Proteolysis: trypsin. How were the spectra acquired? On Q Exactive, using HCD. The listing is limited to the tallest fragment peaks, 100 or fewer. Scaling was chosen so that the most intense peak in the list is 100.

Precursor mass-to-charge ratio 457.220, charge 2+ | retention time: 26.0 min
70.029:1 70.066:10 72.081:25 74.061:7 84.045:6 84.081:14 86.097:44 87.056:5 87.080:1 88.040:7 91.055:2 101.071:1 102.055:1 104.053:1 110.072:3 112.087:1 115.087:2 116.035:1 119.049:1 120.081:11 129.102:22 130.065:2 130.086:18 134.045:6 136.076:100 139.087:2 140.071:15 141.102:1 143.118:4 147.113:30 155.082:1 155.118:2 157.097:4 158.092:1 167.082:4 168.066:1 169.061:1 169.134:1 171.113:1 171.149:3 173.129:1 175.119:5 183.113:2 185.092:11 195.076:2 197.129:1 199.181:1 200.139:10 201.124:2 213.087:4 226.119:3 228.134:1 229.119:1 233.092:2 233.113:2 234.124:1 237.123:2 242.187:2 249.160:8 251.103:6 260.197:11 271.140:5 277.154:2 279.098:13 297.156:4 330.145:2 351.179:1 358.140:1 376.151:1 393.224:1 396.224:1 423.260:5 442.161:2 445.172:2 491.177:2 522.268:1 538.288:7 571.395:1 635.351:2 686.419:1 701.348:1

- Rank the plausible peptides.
  (pyro)-QTYDYLK
Assignment confidence: high, 95%

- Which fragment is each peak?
  147.11	y1
260.20	y2
423.26	y3
538.29	y4
701.35	y5
351.18	y5^2
213.09	b2
376.15	b3
491.18	b4
129.10	y1-18
130.09	y1-17
242.19	y2-18
195.08	b2-18
358.14	b3-18
84.05	a1
185.09	a2
249.16	internal-YL-28
251.10	internal-YD-28
277.15	internal-YL
279.10	internal-YD
442.16	internal-YDY
74.06	immonium T
84.08	immonium K-17
86.10	immonium L/I
88.04	immonium D
101.07	immonium Q
136.08	immonium Y

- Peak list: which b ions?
  b2, b3 and b4.

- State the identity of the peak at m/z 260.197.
  m/z 260.197 corresponds to y2, i.e. the last 2 residues (LK), charge 1+.